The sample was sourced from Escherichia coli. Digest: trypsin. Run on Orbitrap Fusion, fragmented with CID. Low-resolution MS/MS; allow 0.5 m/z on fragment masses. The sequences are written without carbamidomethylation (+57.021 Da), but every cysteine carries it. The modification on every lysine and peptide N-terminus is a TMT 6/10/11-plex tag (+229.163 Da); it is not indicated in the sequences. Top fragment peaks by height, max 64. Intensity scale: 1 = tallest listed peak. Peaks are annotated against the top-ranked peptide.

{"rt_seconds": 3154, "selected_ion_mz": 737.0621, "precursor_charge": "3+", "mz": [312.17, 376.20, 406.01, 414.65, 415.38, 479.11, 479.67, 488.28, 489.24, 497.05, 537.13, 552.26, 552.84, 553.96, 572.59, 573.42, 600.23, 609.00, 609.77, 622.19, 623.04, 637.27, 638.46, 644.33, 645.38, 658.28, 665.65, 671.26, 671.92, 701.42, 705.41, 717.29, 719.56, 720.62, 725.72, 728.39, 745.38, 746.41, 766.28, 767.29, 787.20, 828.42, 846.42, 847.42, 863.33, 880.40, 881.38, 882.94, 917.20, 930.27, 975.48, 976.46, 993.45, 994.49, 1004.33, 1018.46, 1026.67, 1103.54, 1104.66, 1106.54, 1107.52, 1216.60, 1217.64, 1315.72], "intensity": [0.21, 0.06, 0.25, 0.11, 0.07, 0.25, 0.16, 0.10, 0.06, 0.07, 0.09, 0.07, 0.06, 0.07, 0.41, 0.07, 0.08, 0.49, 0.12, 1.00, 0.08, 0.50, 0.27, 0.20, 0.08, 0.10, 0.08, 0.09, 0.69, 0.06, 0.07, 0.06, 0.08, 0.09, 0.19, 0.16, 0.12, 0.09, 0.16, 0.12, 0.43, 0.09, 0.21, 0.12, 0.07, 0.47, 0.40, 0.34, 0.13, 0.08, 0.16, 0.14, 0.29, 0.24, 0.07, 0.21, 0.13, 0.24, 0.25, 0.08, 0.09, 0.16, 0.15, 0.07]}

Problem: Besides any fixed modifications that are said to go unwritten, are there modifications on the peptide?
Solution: Modifications to report: none.

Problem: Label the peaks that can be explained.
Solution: 312.17 is y2+ +HR, 637.27 is y5+ +PLD, 766.28 is y6+ +E, 880.40 is y7+ +N, 993.45 is y8+ +I, 1106.54 is y9+ +L, 553.96 is y9++, 644.33 is b4+, 745.38 is b5+ +T, 846.42 is b6+ +T, 975.48 is b7+ +E, 1103.54 is b8+ +Q, 552.26 is b8++, 1216.60 is b9+ +L, 609.00 is b9++, 665.65 is b10++ +I, 787.20 is b12++ +NE, 1018.46 is b16++, 863.33 is y7-NH3+, 828.42 is b6-H2O+, 882.94 is b14-H2O++, 717.29 is a5+, 488.28 is y8-H2O++ or b7++, 638.46 is y5+ 13C, 645.38 is b4+ 13C, 847.42 is b6+ 13C

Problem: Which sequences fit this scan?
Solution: AITETTEQLINEPLDHR
Estimated probability: 99%
Alternative assignments: none found

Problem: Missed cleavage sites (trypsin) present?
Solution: None present.

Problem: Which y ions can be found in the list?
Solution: y2, y5, y6, y7, y8 and y9.

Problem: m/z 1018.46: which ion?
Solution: m/z 1018.46 is assigned as b16++, that is, the first 16 residues (AITETTEQLINEPLDH), charge 2+.